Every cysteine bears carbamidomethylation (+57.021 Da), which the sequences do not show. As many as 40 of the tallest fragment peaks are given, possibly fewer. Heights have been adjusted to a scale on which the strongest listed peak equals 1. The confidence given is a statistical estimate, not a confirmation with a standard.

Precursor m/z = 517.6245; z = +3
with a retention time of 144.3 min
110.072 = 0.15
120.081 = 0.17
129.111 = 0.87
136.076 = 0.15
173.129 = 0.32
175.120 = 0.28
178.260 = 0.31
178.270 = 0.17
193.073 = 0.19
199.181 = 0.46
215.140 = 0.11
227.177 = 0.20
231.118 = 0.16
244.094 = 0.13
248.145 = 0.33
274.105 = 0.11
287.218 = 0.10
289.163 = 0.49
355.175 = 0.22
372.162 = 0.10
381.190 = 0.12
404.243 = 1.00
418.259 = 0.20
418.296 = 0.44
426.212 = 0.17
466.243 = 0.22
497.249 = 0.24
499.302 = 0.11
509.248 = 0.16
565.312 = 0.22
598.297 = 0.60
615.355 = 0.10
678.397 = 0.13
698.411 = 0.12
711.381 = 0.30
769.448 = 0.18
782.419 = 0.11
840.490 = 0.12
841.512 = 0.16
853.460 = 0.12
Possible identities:
1. LIETLQAAITAAHQA | 99%
Mods: none
Chemical formula: C68H115N19O22
Monoisotopic mass: 1549.8464 Da
Mass error: +3.4 ppm
Intensity explained: 32%
Bonds covered: 8 of 14
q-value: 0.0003
Protein match: Two-component response regulator protein (RHE_PF00077, Q2JZL6)
Protein's organism: Rhizobium etli
Assigned peaks:
ion	m/z
immonium H	110.072
a2	199.181
b2	227.177
y3	355.175
int. TAAH	381.190
y4	426.212
y5	497.249
y6	598.297
b6	698.411
y7	711.381
b7	769.448
y8	782.419
b8	840.490
y9	853.460

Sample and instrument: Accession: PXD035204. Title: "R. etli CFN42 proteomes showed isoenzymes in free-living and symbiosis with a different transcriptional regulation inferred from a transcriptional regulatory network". The sample material stems from Rhizobium etli CFN 42. Sample conditions: strain: CFN42; material: bacteroids from root nodules; setting: symbiosis with Phaseolus vulgaris; time: 18 days post-inoculation. Digestion: trypsin. Measured on LTQ (HCD).